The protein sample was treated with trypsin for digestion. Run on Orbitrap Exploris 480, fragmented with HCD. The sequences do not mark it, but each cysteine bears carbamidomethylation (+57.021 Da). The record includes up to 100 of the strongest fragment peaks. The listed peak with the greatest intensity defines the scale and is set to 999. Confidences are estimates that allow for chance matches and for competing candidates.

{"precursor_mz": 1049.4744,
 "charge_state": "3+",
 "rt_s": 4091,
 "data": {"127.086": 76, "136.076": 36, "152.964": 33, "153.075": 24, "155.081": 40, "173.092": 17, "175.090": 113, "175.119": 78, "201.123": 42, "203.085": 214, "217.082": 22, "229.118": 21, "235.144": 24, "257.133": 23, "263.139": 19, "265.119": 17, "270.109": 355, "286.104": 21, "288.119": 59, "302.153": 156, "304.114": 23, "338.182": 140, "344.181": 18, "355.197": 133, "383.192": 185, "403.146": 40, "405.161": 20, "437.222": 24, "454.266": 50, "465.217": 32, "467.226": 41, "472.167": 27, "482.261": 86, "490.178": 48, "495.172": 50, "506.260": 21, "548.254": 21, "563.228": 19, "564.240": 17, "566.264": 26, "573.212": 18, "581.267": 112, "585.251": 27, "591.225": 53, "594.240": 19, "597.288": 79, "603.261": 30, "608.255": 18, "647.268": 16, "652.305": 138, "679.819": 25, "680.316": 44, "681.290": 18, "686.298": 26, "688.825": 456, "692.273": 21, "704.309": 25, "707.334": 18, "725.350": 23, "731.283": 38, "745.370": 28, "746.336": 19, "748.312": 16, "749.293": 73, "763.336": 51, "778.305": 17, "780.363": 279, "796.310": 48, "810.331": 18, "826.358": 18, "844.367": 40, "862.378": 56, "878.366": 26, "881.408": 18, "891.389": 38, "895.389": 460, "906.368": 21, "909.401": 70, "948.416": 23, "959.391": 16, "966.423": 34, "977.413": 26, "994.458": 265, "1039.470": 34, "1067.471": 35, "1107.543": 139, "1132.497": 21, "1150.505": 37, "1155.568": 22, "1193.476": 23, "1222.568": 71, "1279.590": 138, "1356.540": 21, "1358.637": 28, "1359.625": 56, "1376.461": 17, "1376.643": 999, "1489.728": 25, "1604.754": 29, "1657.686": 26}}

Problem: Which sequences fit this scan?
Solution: AMVYTDDLGTTSDTADIPGDLVDQANEYR
Est. probability: 0.99
Close rivals: n/a

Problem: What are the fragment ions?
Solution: 1376.64 y12 | 895.39 y7 | 688.83 y12++ | 270.11 PGD internal | 780.36 y6 | 994.46 y8 | 203.09 b2 | 383.19 DIPG internal | 302.15 b3 | 338.18 y2 | 1107.54 y9 | 1279.59 y11 | 652.31 y5 | 175.09 a2 | 581.27 y4 | 482.26 PGDLV internal | 597.29 PGDLVD internal | 175.12 y1 | 127.09 PG-CO internal | 1222.57 y10 | 909.40 b8 | 288.12 DTA internal | 1359.63 y12-NH3 | 763.34 y6-NH3 | 495.17 YTDD internal | 796.31 b7 | 680.32 y12-NH3++ | 201.12 DL-CO internal | 467.23 y3 | 155.08 PG internal | 403.15 DTAD internal | 891.39 b8-H2O | 1150.51 b11-H2O | 136.08 imm(Y) | 1067.47 b10 | 1039.47 a10 | 966.42 b9 | 465.22 b4 | 1604.75 y14 | 1358.64 y12-H2O | 745.37 y13++ | 566.26 b5 | 1657.69 b16 | 878.37 y7-NH3 | 679.82 y12-H2O++ | 1489.73 y13 | 235.14 VY-CO internal | 437.22 a4 | 304.11 TSD internal | 948.42 b9-H2O | 217.08 TD internal | 286.10 TSD-H2O internal | 548.25 b5-H2O | 229.12 DL internal | 405.16 TTSD internal | 263.14 VY internal | 881.41 a8 | 681.29 b6 | 778.31 b7-H2O | 564.24 y4-NH3 | 265.12 YT internal | 173.09 TA internal

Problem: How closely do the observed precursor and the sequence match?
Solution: The expected m/z is 1049.4751, making the error -0.6 ppm.

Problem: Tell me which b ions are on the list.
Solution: b2, b3, b4, b5, b6, b7, b8, b9, b10 and b16.

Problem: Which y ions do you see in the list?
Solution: y1, y2, y3, y4, y5, y6, y7, y8, y9, y10, y11, y12, y13 and y14.